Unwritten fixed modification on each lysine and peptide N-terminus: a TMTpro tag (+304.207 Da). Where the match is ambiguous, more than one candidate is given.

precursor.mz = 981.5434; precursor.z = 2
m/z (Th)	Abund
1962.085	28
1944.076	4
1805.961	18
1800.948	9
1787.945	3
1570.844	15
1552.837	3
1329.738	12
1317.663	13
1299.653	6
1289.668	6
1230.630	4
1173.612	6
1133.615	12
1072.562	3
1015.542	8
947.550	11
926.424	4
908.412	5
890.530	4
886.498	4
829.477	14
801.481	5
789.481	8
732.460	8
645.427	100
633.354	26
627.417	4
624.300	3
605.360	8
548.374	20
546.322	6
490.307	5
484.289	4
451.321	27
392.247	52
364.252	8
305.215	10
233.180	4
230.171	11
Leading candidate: SPGSPVGEGTGSPPK
Match confidence: almost certain
Mods: only the fixed ones
Calculated mass: 1961.0715 Da
Bonds covered: 12 of 14
Source protein: Alpha-adducin (ADD1, P35611)
Position in protein: 355-369
Neutral mass: 1961.072 Da
Residues the ladder does not order: P2-G3, P5-V6
Matched peaks: cleaved tag = 305.215 | a1+ = 364.252 | b1+ = 392.247 | y1+ = 451.321 | b3+ = 546.322 | y2+ = 548.374 | a4+ = 605.360 | y3-H2O+ = 627.417 | b4+ = 633.354 | y3+ = 645.427 | y4+ = 732.460 | y5+ = 789.481 | a6+ = 801.481 | b6+ = 829.477 | b7+ = 886.498 | y6+ = 890.530 | y7+ = 947.550 | b8+ = 1015.542 | b9+ = 1072.562 | y9+ = 1133.615 | b10+ = 1173.612 | b11+ = 1230.630 | a12+ = 1289.668 | b12-H2O+ = 1299.653 | b12+ = 1317.663 | y11+ = 1329.738 | y14-H2O+ = 1552.837 | y14+ = 1570.844 | precursor+ = 1962.085

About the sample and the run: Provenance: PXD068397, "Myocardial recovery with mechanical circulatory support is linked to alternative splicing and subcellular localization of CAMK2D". In terms of species, the sample is from Homo sapiens. Proteins were digested with trypsin. Acquisition instrument: Q Exactive HF-X. Fragments with a clear isotope pattern were recalculated as singly charged ions.